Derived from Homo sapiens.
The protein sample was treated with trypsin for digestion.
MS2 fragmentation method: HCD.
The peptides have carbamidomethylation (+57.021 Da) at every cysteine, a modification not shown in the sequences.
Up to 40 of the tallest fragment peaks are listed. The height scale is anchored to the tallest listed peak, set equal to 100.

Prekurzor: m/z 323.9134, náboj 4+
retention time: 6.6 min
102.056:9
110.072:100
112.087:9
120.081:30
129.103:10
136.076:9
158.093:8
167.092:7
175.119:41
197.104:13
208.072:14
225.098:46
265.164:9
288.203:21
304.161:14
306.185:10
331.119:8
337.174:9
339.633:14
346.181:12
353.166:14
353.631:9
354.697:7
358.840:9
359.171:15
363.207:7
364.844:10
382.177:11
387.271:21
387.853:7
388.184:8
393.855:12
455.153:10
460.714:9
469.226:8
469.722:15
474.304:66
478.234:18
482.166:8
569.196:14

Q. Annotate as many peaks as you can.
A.
y1	175.119
y2	288.203
y3	387.271
y4	474.304
y5++	306.185
y6++	363.207
y8++	478.234
y9+++	364.844
y10+++	393.855
y1-NH3	158.093
y6-NH3++	354.697
y8-H2O++	469.226
y8-NH3++	469.722
int SH-CO	197.104
int SH	225.098
int SHDD	455.153
int HDDN	482.166
imm. H	110.072
imm. R-NH3	112.087

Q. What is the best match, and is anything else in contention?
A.
#1 LSHDDNHSVLR (99%)

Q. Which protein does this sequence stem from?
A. Coiled-coil domain-containing protein 63 (CCDC63, Q8NA47), residues 370 to 380.

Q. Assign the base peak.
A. What appears at m/z 110.072 is imm. H, namely the immonium ion of histidine.

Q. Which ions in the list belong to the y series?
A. y1, y2, y3, y4, y5, y6, y8, y9 and y10.